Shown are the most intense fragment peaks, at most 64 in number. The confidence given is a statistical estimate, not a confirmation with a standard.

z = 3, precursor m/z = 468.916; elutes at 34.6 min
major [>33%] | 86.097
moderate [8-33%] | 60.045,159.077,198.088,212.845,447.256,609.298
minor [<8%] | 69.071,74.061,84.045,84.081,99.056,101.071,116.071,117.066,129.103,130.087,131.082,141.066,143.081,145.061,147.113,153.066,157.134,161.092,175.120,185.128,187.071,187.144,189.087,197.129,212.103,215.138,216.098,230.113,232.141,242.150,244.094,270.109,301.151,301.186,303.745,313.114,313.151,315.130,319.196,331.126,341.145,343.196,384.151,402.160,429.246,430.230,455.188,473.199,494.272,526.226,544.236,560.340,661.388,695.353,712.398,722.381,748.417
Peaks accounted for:
mz,ion
147.113,y1
74.061,y1++
319.196,y3
447.256,y4
560.340,y5
661.388,y6
748.417,y7
187.071,b2
315.130,b3
402.160,b4
473.199,b5
544.236,b6
129.103,y1-H2O
130.087,y1-NH3
301.186,y3-H2O
429.246,y4-H2O
430.230,y4-NH3
384.151,b4-H2O
455.188,b5-H2O
526.226,b6-H2O
159.077,a2
143.081,internal AA
157.134,internal AL-CO
161.092,internal ST-CO
185.128,internal AL
187.144,internal TI-CO
189.087,internal ST
197.129,internal TI-H2O
198.088,internal QS-H2O
212.103,internal QT-H2O
215.138,internal TI
216.098,internal QS
230.113,internal QT
242.150,internal IQ
244.094,internal DQ
301.151,internal QTA
313.114,internal DQS-H2O
331.126,internal DQS
343.196,internal TIQ
60.045,imm. S
84.045,imm. Q-NH3
84.081,imm. K-NH3
86.097,imm. L/I
101.071,imm. Q
Assignment: ADQSAALSTIQTAK
Confidence in the match: almost certain, 99%
Formula: C58H101N17O23; Intensity explained: 76%; Bonds covered: 11 of 13; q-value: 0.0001; Species: Fructobacillus tropaeoli; Observed mass: 1403.726 Da; Order taken from the database: A1-D2, T12-A13

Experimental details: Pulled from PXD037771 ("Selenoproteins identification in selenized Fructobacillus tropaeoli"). Sample: Fructobacillus tropaeoli. Sample conditions: strain: CRL 2034; material: cell-free extract; medium: MRSf; time: 24 h growth; extract: size-exclusion chromatography selenium peak fraction, trypsin digest. Digest: trypsin. Mass spectrometer Q Exactive HF, fragmentation HCD.